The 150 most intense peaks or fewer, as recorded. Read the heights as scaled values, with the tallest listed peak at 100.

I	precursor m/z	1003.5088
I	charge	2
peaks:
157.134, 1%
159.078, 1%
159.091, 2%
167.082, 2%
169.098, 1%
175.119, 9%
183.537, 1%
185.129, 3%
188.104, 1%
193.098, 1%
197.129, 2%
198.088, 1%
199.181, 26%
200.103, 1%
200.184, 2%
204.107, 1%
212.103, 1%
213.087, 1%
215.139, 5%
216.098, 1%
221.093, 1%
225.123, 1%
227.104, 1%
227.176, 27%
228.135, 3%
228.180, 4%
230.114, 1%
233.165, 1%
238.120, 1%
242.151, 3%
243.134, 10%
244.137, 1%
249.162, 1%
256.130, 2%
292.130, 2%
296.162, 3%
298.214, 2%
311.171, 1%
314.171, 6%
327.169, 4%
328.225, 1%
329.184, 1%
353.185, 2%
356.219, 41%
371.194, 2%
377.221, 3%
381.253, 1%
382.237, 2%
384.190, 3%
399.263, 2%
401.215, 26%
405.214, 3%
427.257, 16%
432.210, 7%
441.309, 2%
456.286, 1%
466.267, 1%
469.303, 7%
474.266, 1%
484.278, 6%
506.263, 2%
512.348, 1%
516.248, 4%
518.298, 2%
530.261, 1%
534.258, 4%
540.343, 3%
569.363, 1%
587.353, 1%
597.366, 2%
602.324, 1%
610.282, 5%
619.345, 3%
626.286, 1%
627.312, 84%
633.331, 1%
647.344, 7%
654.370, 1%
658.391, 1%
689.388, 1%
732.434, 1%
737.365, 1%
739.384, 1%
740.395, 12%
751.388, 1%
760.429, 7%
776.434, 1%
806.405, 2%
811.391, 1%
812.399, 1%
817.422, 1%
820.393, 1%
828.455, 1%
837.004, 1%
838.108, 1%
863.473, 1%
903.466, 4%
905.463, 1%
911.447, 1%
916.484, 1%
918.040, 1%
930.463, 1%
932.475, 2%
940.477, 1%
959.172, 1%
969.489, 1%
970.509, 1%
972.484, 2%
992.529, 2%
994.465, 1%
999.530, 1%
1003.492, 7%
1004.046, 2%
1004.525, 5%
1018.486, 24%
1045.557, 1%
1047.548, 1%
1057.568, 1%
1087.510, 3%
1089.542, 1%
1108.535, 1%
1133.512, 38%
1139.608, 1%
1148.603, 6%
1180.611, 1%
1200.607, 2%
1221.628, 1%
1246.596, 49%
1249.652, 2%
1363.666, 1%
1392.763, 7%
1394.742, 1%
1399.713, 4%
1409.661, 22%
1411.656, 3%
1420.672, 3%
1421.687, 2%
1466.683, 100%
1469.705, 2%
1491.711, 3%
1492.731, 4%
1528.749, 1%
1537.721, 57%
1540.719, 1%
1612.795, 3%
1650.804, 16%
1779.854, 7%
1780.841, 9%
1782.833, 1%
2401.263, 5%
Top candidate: IIELAGYLDS(+27.99)YIPEPER (strong, 90%)
PTMs: formylation on S10; Elemental formula: C92H140N20O30; Calculated monoisotopic mass: 2005.0044 Da; Precursor error: -0.7 ppm; Bonds covered: 14 of 16; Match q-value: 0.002; Order not fixed by the main ion series: P15-E16
Annotated peaks: 1466.68: y12, 627.31: y5, 1537.72: y13, 1246.60: y10, 356.22: b3, 1133.51: y9, 227.18: b2, 401.22: y3, 199.18: a2, 1018.49: y8, 1409.66: y11, 427.26: internal IELA, 1650.80: y14, 740.40: y6, 243.13: internal IE, 175.12: y1, 469.30: b4, 760.43: b7, 1779.85: y15, 314.17: internal ELA, 610.28: y5-NH3, 215.14: internal IE-CO, 903.47: y7, 228.18: b2 M+1, 405.21: internal LAGY, 242.15: internal LAG, 384.19: y3-NH3, 540.34: b5, 296.16: internal ELA-H2O, 185.13: internal LA, 200.18: a2 M+1, 597.37: b6, 292.13: internal AGY, 371.19: internal ELAG, 441.31: a4, 569.36: a6, 227.10: internal PE, 512.35: a5, 328.23: a3, 530.26: y4, 244.14: internal IE M+1, 732.43: a7, 193.10: internal GY-CO, 225.12: internal IE-H2O, 221.09: internal GY, 157.13: internal LA-CO

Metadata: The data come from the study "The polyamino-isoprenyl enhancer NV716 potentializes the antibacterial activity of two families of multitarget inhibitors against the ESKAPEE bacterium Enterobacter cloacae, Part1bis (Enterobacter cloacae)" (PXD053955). The sample analysed here came from Enterobacter cloacae. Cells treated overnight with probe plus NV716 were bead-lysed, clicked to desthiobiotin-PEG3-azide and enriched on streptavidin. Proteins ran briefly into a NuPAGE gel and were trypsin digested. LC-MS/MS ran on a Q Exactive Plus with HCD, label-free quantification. The sample: strain: ATCC 23355; material: cell lysate; extract: streptavidin enrichment of click-labelled proteins. Protease used: trypsin. These spectra were measured on Q Exactive Plus. Fragments with a clear isotope pattern were recalculated as singly charged ions.